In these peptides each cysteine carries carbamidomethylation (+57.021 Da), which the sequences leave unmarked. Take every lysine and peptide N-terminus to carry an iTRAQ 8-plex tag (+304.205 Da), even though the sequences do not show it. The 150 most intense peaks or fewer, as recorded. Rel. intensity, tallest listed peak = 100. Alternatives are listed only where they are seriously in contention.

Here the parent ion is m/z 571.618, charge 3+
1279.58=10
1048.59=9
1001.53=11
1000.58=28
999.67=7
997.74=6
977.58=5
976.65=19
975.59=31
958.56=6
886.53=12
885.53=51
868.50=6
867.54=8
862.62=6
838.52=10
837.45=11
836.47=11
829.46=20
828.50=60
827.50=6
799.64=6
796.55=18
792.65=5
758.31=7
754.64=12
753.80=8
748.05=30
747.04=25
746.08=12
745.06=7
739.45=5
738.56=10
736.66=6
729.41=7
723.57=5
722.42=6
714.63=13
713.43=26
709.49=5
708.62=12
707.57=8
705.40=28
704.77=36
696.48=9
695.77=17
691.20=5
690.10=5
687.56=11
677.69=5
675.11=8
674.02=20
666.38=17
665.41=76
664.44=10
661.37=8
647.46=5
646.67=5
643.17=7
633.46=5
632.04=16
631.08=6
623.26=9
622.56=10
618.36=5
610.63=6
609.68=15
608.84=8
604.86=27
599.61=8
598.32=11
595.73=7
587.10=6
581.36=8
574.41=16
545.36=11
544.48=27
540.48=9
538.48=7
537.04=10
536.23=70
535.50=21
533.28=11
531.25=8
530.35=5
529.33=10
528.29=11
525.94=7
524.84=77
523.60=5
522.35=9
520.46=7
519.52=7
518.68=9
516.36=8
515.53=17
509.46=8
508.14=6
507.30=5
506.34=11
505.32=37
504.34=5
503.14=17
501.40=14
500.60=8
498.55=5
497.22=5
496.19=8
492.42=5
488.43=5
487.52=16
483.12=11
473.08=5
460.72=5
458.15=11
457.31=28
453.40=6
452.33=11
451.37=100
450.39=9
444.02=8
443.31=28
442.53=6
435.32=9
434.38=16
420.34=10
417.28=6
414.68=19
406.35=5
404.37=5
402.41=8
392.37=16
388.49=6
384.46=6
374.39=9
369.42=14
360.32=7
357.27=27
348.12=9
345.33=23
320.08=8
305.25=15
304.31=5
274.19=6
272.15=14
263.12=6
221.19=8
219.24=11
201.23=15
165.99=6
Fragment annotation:
m/z 451.37: y1 +K
m/z 713.43: y3 +M(+15.99)D
m/z 357.27: y3++
m/z 1048.59: y6 +YGD
m/z 524.84: y6++
m/z 604.86: y7++ +C
m/z 661.37: y8++ +L
m/z 392.37: b1 +S
m/z 505.32: b2 +L
m/z 665.41: b3 +C
m/z 1000.58: b6 +YGD
m/z 574.41: b7++ +M(+15.99)
m/z 632.04: b8++ +D
m/z 414.68: y4++ or b4++
m/z 443.31: y5++ or b5++
m/z 828.50: y4 or b4
m/z 885.53: y5 or b5
m/z 452.33: y1 M+1
m/z 506.34: b2 M+1
m/z 666.38: b3 M+1
m/z 1001.53: b6 M+1
Suggested sequence: SLCYGDM(+15.99)DK
Certainty: 99%
Competing matches: n/a
Modified residues: oxidation on M7; Calculated monoisotopic mass: 1711.8371 Da; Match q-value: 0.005; From protein: Copine 3 (Cpne3, D3ZLA3); Residues: 295-303; Residues the ladder does not order: Y4-D6

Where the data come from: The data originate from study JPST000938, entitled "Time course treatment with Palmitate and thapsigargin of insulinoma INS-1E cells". The biological source of the sample is Rattus rattus. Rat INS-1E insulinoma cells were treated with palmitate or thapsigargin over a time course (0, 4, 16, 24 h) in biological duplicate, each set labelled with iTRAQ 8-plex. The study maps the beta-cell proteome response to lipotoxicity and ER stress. Sample details: material: INS-1E insulinoma cells; strain: INS-1E. Protease for the digest: trypsin. Fragment spectra were generated by CID and measured on LTQ Orbitrap Velos. Fragment tolerance: 0.5 m/z.